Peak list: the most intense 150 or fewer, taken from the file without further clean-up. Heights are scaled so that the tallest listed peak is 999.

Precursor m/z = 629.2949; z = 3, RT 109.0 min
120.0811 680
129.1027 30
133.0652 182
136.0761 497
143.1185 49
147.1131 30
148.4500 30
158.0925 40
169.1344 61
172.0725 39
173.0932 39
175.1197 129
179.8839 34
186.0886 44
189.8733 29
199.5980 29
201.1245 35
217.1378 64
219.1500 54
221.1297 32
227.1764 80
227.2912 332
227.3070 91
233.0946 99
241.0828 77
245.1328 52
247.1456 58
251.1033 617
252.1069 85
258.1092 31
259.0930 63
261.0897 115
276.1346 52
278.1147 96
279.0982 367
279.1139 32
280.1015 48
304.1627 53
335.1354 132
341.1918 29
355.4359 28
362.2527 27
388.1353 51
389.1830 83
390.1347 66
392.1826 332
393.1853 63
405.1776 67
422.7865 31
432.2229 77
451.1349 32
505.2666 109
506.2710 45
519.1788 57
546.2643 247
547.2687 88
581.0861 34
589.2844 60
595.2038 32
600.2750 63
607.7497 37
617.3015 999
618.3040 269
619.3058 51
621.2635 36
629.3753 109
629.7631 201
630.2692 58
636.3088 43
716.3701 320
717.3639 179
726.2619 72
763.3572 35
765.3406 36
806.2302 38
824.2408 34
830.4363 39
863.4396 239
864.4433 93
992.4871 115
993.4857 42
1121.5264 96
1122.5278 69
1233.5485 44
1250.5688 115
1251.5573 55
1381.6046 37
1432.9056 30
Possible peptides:
1. DYLLMEEEFVANQER, confident
Modified residues: none
Monoisotopic mass: 1884.8564 Da
Mass error: +3.4 ppm
Backbone bonds with an ion: 13 of 14
Precursor neutral mass: 1884.863 Da
Fragment annotation:
* 617.3015 = y5
* 120.0811 = immonium F
* 251.1033 = a2
* 136.0761 = immonium Y
* 279.0982 = b2
* 392.1826 = b3
* 716.3701 = y6
* 618.3040 = y5 isotope
* 546.2643 = y4
* 863.4396 = y7
* 175.1197 = y1
* 1250.5688 = y10
* 992.4871 = y8
* 261.0897 = b2-18
* 505.2666 = b4
* 1121.5264 = y9
* 864.4433 = y7 isotope
* 547.2687 = y4 isotope
* 252.1069 = a2 isotope
* 227.1764 = internal-LL
* 432.2229 = y3
* 241.0828 = internal-EE-18
* 1122.5278 = y9 isotope
* 390.1347 = internal-MEE
* 217.1378 = internal-LM-28
* 600.2750 = y5-17
* 259.0930 = internal-EE
* 393.1853 = b3 isotope
* 247.1456 = internal-FV
* 519.1788 = internal-MEEE
* 219.1500 = internal-FV-28
* 304.1627 = y2
* 245.1328 = internal-LM
* 619.3058 = y5 2nd isotope
* 388.1353 = internal-EEE
* 280.1015 = b2 isotope
* 506.2710 = b4 isotope
* 1233.5485 = y10-17
* 186.0886 = internal-AN
* 636.3088 = b5
* 993.4857 = y8 isotope
* 158.0925 = y1-17
* 1381.6046 = y11
* 258.1092 = internal-QE

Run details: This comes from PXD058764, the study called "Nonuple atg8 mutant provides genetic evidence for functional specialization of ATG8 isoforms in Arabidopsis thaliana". Organism of origin: Arabidopsis thaliana. Recorded for this sample: strain: Col-0; material: seedlings, 7-day-old; extract: streptavidin pull-down of biotinylated proteins, on-bead trypsin digest. Enzyme: trypsin. Fragmentation was carried out by HCD, with Orbitrap Exploris 480 as the instrument.